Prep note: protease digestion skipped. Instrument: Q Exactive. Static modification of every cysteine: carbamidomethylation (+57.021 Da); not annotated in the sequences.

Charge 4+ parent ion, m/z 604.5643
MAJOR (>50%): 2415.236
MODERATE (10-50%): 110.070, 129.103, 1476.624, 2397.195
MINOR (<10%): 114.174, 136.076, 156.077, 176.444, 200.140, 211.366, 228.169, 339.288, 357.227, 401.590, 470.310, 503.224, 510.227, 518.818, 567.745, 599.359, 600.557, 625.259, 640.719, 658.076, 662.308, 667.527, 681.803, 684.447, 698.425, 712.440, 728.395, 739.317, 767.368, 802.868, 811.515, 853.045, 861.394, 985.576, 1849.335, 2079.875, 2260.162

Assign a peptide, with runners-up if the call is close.
SGRKAVIVKNIDDGTSDRPYSH, confident

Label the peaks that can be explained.
2415.236 → precursor
1476.624 → y13
110.070 → Imm-H
156.077 → y1
811.515 → b8
2260.162 → b21
518.818 → b10-NH3^2
503.224 → y4
599.359 → b6
684.447 → a7
712.440 → b7
470.310 → b9^2
802.868 → y14^2
681.803 → y12^2
625.259 → y11^2
136.076 → Imm-Y
567.745 → y10^2
861.394 → y7
510.227 → y9^2

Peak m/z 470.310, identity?
The peak at m/z 470.310 is assigned to b9^2, which represents the first 9 residues (SGRKAVIVK), charge 2+.

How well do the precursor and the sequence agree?
m/z (calc) = 604.5648; error = -0.9 ppm.

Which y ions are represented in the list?
y1, y4, y7, y9, y10, y11, y12, y13 and y14.

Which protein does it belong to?
Large ribosomal subunit protein eL27 (Rpl27, P61358), residues 19 to 40.